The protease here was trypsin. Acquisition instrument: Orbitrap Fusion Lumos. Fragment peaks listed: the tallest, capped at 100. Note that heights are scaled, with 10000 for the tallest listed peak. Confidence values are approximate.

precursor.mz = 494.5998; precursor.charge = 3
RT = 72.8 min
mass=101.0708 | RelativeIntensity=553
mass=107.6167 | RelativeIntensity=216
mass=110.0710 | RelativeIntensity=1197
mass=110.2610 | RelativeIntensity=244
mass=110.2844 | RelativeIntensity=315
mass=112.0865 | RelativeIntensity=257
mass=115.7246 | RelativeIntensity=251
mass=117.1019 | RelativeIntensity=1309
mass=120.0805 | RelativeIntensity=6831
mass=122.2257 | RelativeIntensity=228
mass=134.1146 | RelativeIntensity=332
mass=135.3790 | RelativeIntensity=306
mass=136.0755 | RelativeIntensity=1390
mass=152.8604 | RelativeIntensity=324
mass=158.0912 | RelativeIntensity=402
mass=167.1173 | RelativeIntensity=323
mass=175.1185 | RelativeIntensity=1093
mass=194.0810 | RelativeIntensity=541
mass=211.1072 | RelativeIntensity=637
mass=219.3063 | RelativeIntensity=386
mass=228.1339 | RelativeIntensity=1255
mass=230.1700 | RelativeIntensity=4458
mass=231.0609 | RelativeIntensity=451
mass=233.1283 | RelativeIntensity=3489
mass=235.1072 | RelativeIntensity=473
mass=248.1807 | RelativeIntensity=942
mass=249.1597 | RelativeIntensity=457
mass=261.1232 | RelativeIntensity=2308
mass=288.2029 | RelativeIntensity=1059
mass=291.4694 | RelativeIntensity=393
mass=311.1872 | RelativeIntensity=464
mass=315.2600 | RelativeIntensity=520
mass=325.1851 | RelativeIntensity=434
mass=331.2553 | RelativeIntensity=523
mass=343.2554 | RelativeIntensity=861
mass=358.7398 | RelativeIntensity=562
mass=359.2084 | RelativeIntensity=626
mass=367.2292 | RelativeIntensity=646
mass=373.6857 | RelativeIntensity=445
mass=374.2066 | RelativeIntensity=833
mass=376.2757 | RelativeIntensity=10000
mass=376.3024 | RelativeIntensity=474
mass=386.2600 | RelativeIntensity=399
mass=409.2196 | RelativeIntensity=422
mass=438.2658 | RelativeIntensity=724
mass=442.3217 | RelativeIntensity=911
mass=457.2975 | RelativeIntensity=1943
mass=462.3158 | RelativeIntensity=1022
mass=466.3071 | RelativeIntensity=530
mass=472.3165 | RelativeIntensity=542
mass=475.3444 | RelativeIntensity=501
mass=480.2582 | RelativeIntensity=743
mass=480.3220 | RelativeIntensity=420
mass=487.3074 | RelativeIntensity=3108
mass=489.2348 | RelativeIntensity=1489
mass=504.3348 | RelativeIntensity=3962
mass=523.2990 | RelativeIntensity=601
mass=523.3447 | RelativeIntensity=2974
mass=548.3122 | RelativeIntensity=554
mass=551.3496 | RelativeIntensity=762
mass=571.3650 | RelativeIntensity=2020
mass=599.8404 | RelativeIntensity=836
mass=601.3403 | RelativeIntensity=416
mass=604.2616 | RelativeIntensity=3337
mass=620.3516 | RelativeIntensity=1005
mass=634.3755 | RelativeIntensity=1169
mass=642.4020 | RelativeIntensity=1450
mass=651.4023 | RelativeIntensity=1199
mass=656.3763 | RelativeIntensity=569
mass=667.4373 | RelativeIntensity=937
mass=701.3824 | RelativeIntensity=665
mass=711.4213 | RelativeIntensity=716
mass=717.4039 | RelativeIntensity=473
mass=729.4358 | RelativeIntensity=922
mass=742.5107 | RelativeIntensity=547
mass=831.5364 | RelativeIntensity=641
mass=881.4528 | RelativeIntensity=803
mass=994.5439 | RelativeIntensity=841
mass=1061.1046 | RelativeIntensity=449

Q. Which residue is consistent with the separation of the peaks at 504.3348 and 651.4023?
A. The interval measures 147.0675 and matches phenylalanine (F), residue mass 147.0684.

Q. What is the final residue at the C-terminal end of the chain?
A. Lysine, K.

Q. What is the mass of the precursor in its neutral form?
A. It is 1480.778 Da, since (m/z − 1.00728) × 3 gives that value.

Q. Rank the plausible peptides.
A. VQPYLDDFQK[+229.1629]
ID confidence: 0.99

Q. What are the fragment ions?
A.
ion	m/z
immonium Q	101.0708
immonium F	120.0805
immonium Y	136.0755
b2-NH3	211.1072
b2	228.1339
tag ion	230.1700
b3	325.1851
int(PYL)	374.2066
y1	376.2757
y2-NH3	487.3074
int(PYLD)	489.2348
y2	504.3348
b5	601.3403
int(PYLDD)	604.2616
y3-NH3	634.3755
y3	651.4023
y5	881.4528
y6	994.5439

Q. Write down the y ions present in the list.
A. y1, y2, y3, y5 and y6.